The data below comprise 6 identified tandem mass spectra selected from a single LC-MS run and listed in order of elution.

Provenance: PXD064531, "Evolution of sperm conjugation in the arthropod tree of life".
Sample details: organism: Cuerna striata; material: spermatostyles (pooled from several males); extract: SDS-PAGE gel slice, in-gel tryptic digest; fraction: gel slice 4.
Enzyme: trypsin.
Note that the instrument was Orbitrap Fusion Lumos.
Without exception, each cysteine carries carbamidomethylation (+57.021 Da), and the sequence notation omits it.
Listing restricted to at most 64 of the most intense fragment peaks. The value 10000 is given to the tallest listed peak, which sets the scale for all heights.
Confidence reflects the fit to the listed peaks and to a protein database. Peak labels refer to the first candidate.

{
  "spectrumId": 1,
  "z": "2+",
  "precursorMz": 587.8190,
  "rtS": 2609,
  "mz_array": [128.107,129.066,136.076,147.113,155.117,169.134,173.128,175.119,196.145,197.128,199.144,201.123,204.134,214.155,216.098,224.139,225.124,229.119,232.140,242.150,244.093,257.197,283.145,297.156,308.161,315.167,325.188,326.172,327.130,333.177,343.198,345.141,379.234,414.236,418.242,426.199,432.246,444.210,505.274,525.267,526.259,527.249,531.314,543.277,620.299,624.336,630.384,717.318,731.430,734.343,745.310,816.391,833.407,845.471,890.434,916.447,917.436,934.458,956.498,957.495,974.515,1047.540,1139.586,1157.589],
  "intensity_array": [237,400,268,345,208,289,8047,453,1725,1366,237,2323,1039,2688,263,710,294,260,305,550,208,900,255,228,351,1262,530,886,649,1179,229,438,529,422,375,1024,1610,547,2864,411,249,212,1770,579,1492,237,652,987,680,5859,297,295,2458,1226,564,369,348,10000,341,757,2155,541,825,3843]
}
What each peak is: y1 147.113, y2 204.134, y3 333.177, y4 432.246, y5 531.314, y6 630.384, y7 731.430, y8 845.471, y9 974.515, b2 201.123, b4 444.210, y3-H2O 315.167, y4-H2O 414.236, y9-H2O 956.498, y9-NH3 957.495, b4-H2O 426.199, b5-H2O 527.249, a2 173.128, int ENT-H2O 327.130, int ENT 345.141
Likeliest peptide: TVENTVVVEGK
Posterior probability: 0.99
Theoretical neutral mass: 1173.6241 Da | Explained intensity: 36% | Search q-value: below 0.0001
Likely also present: QITVNDSSVGR, 2+, precursor 588.30. Ions: y1 175.119, y2 232.140, b2 242.150, b3 343.198, y4 418.242, y5 505.274, y6 620.299, y7 734.343, y8 833.407, y9 934.458, y10 1047.540

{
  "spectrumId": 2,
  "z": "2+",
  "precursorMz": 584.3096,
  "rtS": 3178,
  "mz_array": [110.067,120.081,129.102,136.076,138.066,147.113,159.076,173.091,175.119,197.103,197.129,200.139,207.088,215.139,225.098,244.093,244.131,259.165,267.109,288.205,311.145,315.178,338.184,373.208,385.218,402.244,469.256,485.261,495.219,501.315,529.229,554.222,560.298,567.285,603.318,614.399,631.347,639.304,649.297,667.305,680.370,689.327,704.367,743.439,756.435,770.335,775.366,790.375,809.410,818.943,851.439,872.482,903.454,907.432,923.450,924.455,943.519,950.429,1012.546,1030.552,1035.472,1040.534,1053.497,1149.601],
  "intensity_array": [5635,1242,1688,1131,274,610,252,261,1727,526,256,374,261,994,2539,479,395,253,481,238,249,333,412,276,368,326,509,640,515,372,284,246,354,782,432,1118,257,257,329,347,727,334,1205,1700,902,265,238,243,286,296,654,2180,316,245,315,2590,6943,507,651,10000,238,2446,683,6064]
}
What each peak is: y1 175.119, y2 288.205, y3 402.244, y4 501.315, y5 614.399, y6 743.439, y7 872.482, y8 943.519, y9 1030.552, b2 225.098, b5 554.222, b6 667.305, y3-NH3 385.218, y9-H2O 1012.546, b2-H2O 207.088, b6-H2O 649.297, a2 197.103, int SA 159.076
Likeliest peptide: HSAEELVNLR
Posterior probability: 0.99
Theoretical neutral mass: 1166.6044 Da | Explained intensity: 44% | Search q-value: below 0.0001
Likely also present: HETSSLDKFTSGVANR, 3+, precursor 583.62. Ions: b2 267.109, y6 603.318, y7 704.367, b7 770.335, y8 851.439

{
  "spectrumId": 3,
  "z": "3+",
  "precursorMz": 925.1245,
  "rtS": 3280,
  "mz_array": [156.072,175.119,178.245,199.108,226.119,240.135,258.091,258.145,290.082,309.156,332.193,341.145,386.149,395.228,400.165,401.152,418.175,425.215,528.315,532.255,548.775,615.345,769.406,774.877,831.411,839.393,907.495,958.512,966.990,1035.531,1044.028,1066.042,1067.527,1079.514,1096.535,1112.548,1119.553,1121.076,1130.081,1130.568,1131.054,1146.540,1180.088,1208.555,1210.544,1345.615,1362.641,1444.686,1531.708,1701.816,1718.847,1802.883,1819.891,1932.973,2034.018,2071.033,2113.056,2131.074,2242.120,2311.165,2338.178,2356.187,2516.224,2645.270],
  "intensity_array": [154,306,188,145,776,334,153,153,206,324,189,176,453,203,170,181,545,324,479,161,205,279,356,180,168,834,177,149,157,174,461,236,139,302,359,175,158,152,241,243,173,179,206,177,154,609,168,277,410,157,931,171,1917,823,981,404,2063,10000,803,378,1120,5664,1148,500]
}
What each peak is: y1 175.119, y3 425.215, y7 839.393, y9 1096.535, y9^2 548.775, y11 1362.641, y13^2 774.877, y14^2 831.411, y15 1718.847, y16 1819.891, y17 1932.973, y17^2 966.990, y18 2034.018, y19 2131.074, y19^2 1066.042, y20^2 1130.081, y21 2356.187, y22 2516.224, y23 2645.270, b2 258.145, b3 418.175, b10 1112.548, y9-NH3 1079.514, y10-NH3 1208.555, y11-NH3 1345.615, y12-NH3 1444.686, y13-NH3 1531.708, y15-NH3 1701.816, y16-NH3 1802.883, y19-H2O 2113.056, y20-NH3 2242.120, y20-H2O^2 1121.076, y21-H2O 2338.178, b2-H2O 240.135, b3-H2O 400.165, b3-NH3 401.152, int PT 199.108, int PQ 226.119, int CP 258.091, int EC 290.082, int CPQ 386.149
Likeliest peptide: KECPQPTITGISVHETRPTSEYSR
Posterior probability: 0.99
Theoretical neutral mass: 2772.3501 Da | Explained intensity: 86% | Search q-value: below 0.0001

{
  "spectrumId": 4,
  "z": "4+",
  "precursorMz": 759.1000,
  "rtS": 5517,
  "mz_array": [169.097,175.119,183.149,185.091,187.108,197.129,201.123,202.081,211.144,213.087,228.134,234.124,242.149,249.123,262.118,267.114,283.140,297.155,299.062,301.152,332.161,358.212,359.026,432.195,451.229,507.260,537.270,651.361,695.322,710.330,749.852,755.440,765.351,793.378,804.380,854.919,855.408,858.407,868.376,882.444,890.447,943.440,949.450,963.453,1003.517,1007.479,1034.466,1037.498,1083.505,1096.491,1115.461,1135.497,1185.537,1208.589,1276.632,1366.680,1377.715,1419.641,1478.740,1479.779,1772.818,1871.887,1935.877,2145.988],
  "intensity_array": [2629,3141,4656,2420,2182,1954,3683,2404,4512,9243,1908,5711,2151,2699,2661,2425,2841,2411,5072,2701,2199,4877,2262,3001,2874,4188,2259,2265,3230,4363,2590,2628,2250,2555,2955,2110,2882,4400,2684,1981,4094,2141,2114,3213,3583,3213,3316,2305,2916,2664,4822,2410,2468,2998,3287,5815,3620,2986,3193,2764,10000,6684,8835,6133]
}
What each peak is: y5 507.260, y13 1419.641, y13^2 710.330, y16^2 858.407, y17 1772.818, y18 1935.877, b2 202.081, b3 301.152, b8 804.380, y12-CH4SO 1208.589, y14-H2O^2 765.351, y18-CH4SO 1871.887, b3-H2O 283.140, b9-H2O 949.450, int GIG 228.134, int PAQ 297.155, int PAY 332.161
Likeliest peptide: NSVFSTPAYMYGPAQFHEVDDGIGGM[Oxidation]VK
Posterior probability: 0.90
Theoretical neutral mass: 3032.3684 Da | Explained intensity: 30% | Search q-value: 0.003

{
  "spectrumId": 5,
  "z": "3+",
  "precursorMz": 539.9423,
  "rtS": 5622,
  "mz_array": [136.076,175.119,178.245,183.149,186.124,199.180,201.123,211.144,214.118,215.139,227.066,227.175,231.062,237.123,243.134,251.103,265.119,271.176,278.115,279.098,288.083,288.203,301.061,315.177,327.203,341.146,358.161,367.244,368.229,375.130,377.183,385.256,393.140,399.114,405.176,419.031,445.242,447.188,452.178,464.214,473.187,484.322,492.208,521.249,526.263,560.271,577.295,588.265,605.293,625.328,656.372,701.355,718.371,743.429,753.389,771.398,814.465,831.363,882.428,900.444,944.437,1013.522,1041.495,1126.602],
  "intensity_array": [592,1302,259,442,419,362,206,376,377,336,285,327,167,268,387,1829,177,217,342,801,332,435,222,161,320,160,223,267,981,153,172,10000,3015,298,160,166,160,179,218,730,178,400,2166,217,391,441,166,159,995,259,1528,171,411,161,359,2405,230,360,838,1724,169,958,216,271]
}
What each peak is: y1 175.119, y2 288.203, y3 385.256, y4 484.322, y5^2 271.176, y6 656.372, y7 771.398, y8 900.444, y9 1013.522, y10 1126.602, b2 279.098, b3 393.140, b4 492.208, b5 605.293, b6 718.371, y3-H2O 367.244, y3-NH3 368.229, y7-H2O 753.389, y8-H2O 882.428, b3-H2O 375.130, b5-NH3 588.265, b6-NH3 701.355, b8-H2O 944.437, a2 251.103, a4 464.214, a5 577.295, int PL-CO 183.149, int NV-CO 186.124, int LL-CO 199.180, int PL 211.144, int NV 214.118, int LE-CO 215.139, int LL 227.175, int DD 231.062, int LE 243.134, int YN 278.115, int DDG 288.083, int NVL 327.203, int LED 358.161, int YNV 377.183, int LEDD 473.187, Y immonium 136.076
Likeliest peptide: DYNVLLEDDGVPLR
Posterior probability: 0.99
Theoretical neutral mass: 1616.8046 Da | Explained intensity: 88% | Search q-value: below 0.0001

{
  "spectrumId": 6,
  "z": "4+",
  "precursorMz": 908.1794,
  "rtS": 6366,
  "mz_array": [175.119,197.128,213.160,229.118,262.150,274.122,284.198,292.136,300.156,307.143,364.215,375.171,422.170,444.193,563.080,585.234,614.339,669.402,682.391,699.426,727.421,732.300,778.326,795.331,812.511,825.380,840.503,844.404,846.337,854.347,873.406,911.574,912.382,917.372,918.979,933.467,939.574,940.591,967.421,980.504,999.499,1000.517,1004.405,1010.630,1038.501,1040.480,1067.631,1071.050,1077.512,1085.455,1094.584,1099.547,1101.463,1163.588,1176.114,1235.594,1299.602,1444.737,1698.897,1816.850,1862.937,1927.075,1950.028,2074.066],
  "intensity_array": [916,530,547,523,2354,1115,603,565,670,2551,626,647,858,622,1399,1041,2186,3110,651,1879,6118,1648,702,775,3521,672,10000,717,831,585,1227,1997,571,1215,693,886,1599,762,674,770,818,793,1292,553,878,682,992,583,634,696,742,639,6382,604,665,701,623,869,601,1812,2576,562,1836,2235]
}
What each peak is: y2 307.143, y3 422.170, y4 585.234, y5 732.300, y6 846.337, y7 917.372, y8 1004.405, y9 1101.463, b6 614.339, b7 727.421, b7^2 364.215, b8 840.503, b9 939.574, b11 1067.631, b14 1444.737, b19-NH3^2 980.504, b22-H2O^2 1176.114, a7 699.426, a8 812.511, a9 911.574, int LV 213.160, int GLL 284.198
Likeliest peptide: RPFGVGLLVAGFDDQGPHIYQTCPSANFYDCK
Posterior probability: 0.90
Theoretical neutral mass: 3628.6868 Da | Explained intensity: 55% | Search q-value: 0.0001